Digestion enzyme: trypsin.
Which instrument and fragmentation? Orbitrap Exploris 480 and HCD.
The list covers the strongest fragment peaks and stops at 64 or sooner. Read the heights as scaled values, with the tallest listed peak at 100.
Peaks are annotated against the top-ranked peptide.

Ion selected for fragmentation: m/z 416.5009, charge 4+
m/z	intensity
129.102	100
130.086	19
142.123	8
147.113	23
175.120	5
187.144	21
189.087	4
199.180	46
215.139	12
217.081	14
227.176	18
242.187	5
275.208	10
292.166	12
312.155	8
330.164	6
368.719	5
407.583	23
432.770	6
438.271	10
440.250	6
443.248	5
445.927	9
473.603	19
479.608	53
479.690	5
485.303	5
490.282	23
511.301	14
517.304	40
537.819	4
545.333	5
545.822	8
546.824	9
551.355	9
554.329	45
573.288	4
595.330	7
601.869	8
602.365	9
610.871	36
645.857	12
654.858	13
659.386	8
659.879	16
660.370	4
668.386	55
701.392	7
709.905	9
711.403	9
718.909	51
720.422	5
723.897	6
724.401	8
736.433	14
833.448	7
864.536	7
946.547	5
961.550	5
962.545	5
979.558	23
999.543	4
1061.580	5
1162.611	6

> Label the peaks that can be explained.
147.11 is y1, 275.21 is y2, 438.27 is y3, 551.36 is y4, 736.43 is y6, 368.72 is y6(2+), 864.54 is y7, 432.77 is y7(2+), 979.56 is y8, 490.28 is y8(2+), 554.33 is y9(2+), 610.87 is y10(2+), 407.58 is y10(3+), 668.39 is y11(2+), 445.93 is y11(3+), 718.91 is y12(2+), 479.61 is y12(3+), 517.30 is y13(3+), 227.18 is b2, 443.25 is b4, 129.10 is y1-H2O, 130.09 is y1-NH3, 961.55 is y8-H2O, 545.82 is y9-NH3(2+), 601.87 is y10-H2O(2+), 659.39 is y11-H2O(2+), 659.88 is y11-NH3(2+), 709.91 is y12-H2O(2+), 199.18 is a2, 187.14 is int. LT-CO, 189.09 is int. TD-CO, 215.14 is int. LT, 217.08 is int. TD, 242.19 is int. LK, 292.17 is int. YK, 312.16 is int. LTD-H2O, 330.16 is int. LTD, 602.37 is y10-H2O(2+) M+1, 962.55 is y8-H2O M+1

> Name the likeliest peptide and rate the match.
ILTDLKDKGQLYKK
Estimated confidence: firm
Alternative assignments: -

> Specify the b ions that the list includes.
b2 and b4.